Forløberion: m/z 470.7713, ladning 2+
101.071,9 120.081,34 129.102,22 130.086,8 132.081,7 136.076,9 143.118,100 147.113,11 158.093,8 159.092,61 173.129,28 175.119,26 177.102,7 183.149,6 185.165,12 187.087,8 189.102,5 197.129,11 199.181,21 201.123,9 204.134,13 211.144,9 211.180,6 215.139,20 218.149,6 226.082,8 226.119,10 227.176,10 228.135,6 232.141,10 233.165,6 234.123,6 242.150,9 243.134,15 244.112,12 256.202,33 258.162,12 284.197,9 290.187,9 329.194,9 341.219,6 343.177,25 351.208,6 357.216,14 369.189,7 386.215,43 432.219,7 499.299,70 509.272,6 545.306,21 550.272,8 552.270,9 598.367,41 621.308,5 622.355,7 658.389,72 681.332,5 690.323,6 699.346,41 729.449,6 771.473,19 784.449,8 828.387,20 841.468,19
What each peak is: 129.102 is a2; 158.093 is y1-NH3; 159.092 is immonium W; 175.119 is y1; 232.141 is y2; 329.194 is y3; 343.177 is b3; 369.189 is y4-NH3; 386.215 is y4; 499.299 is y5; 598.367 is y6; 784.449 is y7; 841.468 is y8
Possible identities:
- VGWVLGPGR - 99%
Modifications: none; Calculated mass: 939.5290 Da; Precursor mass error: -1.0 ppm; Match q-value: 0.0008; Source protein: Kynurenine--oxoglutarate transaminase 1 (KYAT1, A0A3Q2H247); Residues: 358-366

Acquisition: Taxon: Equus caballus. Digestion enzyme: trypsin. Data were collected with HCD fragmentation on Q Exactive HF.